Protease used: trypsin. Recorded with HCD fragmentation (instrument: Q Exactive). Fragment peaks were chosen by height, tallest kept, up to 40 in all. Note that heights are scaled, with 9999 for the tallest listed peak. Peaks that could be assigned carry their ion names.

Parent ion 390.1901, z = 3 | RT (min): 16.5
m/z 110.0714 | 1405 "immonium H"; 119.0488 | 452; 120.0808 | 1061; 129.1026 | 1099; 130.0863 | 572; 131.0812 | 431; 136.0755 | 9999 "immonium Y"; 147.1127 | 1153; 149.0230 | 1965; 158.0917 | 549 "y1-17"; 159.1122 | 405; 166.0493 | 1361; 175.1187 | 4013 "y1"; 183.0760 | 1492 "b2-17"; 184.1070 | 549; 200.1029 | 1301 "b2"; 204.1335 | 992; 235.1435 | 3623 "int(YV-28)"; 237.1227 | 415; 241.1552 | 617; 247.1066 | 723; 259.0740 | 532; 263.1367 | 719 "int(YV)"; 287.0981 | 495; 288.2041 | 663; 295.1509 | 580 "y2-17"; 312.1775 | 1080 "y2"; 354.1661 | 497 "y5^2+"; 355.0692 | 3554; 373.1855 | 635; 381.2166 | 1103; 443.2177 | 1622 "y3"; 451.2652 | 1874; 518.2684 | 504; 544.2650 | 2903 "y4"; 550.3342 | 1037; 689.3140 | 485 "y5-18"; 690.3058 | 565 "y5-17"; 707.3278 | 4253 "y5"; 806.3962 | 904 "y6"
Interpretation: AQYVYTMHR
How sure: almost certain, 99%
Runners-up: none in contention
Formula: C52H77N15O14S
Calculated mass: 1167.5495 Da
Cleavages seen: 7 of 8
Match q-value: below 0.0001
Precursor neutral mass: 1167.548 Da
Order not shown by the fragments: A1-Q2